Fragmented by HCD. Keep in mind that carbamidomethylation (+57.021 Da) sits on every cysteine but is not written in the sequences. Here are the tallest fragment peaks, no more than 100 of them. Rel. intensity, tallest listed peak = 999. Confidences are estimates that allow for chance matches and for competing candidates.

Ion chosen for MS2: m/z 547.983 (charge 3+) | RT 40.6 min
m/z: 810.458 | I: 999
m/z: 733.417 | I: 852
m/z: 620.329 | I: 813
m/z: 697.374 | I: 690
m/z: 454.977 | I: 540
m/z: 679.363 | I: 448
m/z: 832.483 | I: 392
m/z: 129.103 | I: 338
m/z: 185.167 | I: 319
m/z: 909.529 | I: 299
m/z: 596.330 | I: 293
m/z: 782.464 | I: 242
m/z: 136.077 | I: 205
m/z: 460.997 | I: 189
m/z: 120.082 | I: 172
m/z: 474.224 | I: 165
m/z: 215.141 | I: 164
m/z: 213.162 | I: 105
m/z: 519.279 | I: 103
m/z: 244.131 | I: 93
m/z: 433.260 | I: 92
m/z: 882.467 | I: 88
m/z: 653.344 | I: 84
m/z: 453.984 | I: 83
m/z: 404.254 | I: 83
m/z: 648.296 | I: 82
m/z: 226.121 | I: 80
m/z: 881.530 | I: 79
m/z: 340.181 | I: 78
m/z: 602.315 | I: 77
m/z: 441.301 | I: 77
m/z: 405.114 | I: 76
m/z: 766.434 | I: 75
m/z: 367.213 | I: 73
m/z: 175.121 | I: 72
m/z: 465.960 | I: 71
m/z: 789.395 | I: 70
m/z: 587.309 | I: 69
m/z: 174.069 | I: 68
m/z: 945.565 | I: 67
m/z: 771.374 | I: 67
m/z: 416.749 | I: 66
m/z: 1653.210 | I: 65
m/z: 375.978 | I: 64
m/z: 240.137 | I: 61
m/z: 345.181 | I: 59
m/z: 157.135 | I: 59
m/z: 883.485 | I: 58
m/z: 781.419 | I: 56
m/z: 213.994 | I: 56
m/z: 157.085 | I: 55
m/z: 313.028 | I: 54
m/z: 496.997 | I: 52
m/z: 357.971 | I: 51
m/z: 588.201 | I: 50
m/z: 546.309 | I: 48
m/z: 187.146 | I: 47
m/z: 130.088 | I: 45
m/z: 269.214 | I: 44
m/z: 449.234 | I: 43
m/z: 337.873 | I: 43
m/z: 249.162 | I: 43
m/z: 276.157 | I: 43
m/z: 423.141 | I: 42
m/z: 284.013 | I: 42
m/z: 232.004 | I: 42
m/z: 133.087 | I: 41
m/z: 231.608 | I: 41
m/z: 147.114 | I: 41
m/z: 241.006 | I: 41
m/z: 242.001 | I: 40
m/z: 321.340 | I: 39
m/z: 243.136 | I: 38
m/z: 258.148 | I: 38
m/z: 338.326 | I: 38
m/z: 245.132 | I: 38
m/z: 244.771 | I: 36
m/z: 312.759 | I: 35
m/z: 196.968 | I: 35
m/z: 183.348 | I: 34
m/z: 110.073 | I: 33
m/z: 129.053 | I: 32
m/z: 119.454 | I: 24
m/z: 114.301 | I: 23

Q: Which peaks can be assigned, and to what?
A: 147.11: y1, 276.16: y2, 404.25: y3, 519.28: y4, 620.33: y5, 733.42: y6, 367.21: y6^2+, 832.48: y7, 416.75: y7^2+, 945.57: y8, 433.26: b3, 596.33: b4, 697.37: b5, 810.46: b6, 909.53: b7, 129.10: y1-18, 130.09: y1-17, 258.15: y2-18, 602.32: y5-18, 679.36: b5-18, 340.18: b5-18^2+, 782.46: a6, 881.53: a7, 185.17: internal LV-28, 187.15: internal TL-28, 213.16: internal LV, 215.14: internal TL, 244.13: internal DK, 345.18: internal TDK, 474.22: internal TDKE, 136.08: imm. Y

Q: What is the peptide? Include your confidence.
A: RYLYTLVITDKEK
Certainty: 99%
Other candidates: none

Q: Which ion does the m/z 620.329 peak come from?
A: Peak at m/z 620.329, assigned y5: the last 5 residues (TDKEK), charge 1+.

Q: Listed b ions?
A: b3, b4, b5, b6 and b7.

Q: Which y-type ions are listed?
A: y1, y2, y3, y4, y5, y6, y7 and y8.